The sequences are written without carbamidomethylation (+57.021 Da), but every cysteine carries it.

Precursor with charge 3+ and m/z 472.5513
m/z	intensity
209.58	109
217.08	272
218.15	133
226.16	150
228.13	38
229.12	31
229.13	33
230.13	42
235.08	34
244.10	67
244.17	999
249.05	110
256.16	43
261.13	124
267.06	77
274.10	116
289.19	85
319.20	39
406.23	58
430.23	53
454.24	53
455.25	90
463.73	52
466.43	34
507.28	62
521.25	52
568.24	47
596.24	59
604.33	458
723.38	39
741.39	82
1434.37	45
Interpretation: SESADANHPTSTAK
Certainty: confident, 99%
Elemental formula: C56H90N18O25; Calculated monoisotopic mass: 1414.6325 Da; Mass error: -0.3 ppm; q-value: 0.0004
Fragment annotation:
m/z 217.08: b2
m/z 218.15: y2
m/z 274.10: int SAD
m/z 319.20: y3
m/z 406.23: y4
m/z 463.73: y9 2+
m/z 507.28: y5
m/z 521.25: y10 2+
m/z 604.33: y6
m/z 723.38: y7-H2O
m/z 741.39: y7

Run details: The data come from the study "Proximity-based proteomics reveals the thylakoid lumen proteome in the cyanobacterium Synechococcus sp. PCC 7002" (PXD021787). The study's record names Synechococcus sp. and Picosynechococcus sp. PCC 7002. Sample details: strain: PCC 7002; material: cells; medium: A+ medium, 37 °C, continuous light; treatment: biotin-phenol 2.5 mM 30 min then H2O2 10 mM 1 min (APEX2 labelling); extract: streptavidin enrichment of biotinylated proteins, on-bead trypsin digest. Enzymatic digestion was performed using trypsin. The mass spectrometer used for acquisition was Q Exactive HF-X. Charge deconvolution was applied to those fragments whose charge was readable.